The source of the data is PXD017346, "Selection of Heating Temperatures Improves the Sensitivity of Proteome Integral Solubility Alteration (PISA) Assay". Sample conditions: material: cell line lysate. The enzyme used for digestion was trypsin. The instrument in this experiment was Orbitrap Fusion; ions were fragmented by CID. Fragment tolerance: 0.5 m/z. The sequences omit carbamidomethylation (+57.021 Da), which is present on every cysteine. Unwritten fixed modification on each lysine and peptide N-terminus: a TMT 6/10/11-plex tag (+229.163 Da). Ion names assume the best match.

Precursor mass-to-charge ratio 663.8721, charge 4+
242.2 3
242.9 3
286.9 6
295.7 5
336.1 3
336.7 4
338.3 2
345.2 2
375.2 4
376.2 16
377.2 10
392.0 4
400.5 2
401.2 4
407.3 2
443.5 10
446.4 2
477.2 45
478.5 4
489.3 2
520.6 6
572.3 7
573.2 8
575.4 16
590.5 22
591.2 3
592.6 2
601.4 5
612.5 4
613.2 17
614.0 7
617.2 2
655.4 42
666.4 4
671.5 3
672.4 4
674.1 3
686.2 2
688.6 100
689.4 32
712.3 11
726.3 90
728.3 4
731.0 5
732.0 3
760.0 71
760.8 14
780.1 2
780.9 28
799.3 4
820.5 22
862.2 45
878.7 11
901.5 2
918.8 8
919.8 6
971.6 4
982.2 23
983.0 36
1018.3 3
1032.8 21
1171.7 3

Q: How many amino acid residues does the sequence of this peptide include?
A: A total of 19 residues.

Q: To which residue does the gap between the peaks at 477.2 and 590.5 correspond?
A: Subtraction gives 113.3, which matches the residue mass of leucine or isoleucine (L/I) (113.1).

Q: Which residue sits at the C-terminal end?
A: K = lysine.

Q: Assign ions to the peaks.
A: 376.2 is y1 | 477.2 is y2 | 590.5 is y3 | 295.7 is y3(2+) | 345.2 is y4(2+) | 666.4 is b10(2+) | 731.0 is b11(2+) | 780.9 is b12(2+) | 862.2 is b13(2+) | 918.8 is b14(2+) | 983.0 is b15(2+) | 572.3 is y3-H2O | 671.5 is y4-H2O | 672.4 is y4-NH3

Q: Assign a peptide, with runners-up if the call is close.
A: NDSSFLSTLHEVYLQVLTK
Confidence: very high

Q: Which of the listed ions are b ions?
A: b10, b11, b12, b13, b14 and b15.

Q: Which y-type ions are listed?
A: y1, y2, y3 and y4.